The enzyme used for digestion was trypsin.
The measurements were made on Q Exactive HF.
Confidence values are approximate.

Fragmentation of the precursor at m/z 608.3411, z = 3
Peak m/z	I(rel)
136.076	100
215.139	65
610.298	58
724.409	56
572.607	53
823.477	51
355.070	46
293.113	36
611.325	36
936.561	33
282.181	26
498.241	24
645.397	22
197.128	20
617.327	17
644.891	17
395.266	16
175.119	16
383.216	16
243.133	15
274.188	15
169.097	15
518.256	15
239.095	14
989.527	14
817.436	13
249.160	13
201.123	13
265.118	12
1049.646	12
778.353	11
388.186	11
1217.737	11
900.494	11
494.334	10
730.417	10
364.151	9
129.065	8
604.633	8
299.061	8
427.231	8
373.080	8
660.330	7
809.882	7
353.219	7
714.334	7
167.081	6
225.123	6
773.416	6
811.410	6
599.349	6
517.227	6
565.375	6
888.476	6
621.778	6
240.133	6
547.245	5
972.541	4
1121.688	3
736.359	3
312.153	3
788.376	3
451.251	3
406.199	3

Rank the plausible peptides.
EIYEAPALLVLIDAHR
Estimated confidence: very strong, 99%
Could also be: n/a

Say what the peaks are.
175.119: y1 | 383.216: y3 | 498.241: y4 | 611.325: y5 | 724.409: y6 | 823.477: y7 | 936.561: y8 | 1049.646: y9 | 1217.737: y11 | 644.891: y12^2+ | 243.133: b2 | 406.199: b3 | 225.123: b2-H2O | 388.186: b3-H2O | 517.227: b4-H2O | 215.139: a2 | 169.097: internal AP | 240.133: internal APA | 265.118: internal YE-CO | 282.181: internal PAL | 293.113: internal YE | 353.219: internal APAL | 364.151: internal YEA | 395.266: internal PALL | 494.334: internal PALLV | 136.076: immonium Y | 645.397: y12^2+ isotope